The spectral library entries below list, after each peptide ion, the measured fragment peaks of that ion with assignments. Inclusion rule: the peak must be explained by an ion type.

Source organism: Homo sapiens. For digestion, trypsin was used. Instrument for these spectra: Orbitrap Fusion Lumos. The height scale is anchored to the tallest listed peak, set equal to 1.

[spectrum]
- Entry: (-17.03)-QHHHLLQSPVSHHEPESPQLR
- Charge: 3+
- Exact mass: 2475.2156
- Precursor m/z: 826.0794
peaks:
110.071;0.667[immonium H]  175.119;0.271[y1]  358.162;0.211[a3]  386.157;1.000[b3]  513.313;0.237[y4]  523.216;0.535[b4]
600.346;0.554[y5]  636.299;0.558[b5]  684.338;0.282[b12-NH3++]  756.877;0.351[y13++]  761.373;0.321[b13++]  820.408;0.455[p-NH3+++]
855.904;0.229[y15-NH3++]  920.969;0.349[y16++]  955.478;0.797[y8]  964.476;0.333[b8]  977.509;0.516[y17++]  1046.042;0.614[y18++]
1092.540;0.493[y9]
Certainty: 99%